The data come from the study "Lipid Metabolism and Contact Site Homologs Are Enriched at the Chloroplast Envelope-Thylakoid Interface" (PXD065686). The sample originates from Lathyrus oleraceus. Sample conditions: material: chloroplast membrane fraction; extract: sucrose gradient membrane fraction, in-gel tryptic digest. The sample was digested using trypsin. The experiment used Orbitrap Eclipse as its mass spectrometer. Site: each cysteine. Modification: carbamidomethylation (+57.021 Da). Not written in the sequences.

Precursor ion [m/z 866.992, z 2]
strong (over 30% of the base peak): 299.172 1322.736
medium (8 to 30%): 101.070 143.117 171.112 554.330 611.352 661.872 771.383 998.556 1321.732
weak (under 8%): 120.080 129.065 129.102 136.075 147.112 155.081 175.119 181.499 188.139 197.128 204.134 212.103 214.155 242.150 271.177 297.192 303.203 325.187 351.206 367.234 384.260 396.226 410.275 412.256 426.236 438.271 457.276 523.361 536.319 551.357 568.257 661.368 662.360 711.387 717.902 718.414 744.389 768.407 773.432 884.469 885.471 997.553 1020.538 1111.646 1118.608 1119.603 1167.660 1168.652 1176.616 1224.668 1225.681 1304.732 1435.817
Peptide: GLQIPGGILLCGPPGVGK (confident)
Elemental formula: C78H133N21O21S; Calculated mass: 1731.9706 Da; Share of listed intensity explained: 54%; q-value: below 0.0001; Source protein: Inactive ATP-dependent zinc metalloprotease FTSHI 2 (KIW84_058165, A0A9D5APW6); Residues: 454-471; Precursor neutral mass: 1731.969 Da; Residues whose order the peaks leave open: G1-L2, G7-I8, P14-G15
Matched peaks:
147.112	y1 +K
204.134	y2 +G
303.203	y3 +V
457.276	y5 +PG
554.330	y6 +P
611.352	y7 +G
771.383	y8 +C
884.469	y9 +L
997.553	y10 +L
1167.660	y12 +GI
1224.668	y13 +G
1321.732	y14 +P
661.368	y14++
717.902	y15++ +I
171.112	b2 +GL
299.172	b3 +Q
412.256	b4 +I
129.102	y1-H2O
773.432	y16-NH3++
143.117	a2
271.177	a3
384.260	a4
155.081	int PG
212.103	int PGG
214.155	int LQ-CO
242.150	int LQ
325.187	int IPGG
351.206	int PPGV
396.226	int QIPG
438.271	int PGGIL
551.357	int PGGILL
101.070	immonium Q
885.471	y9 iso1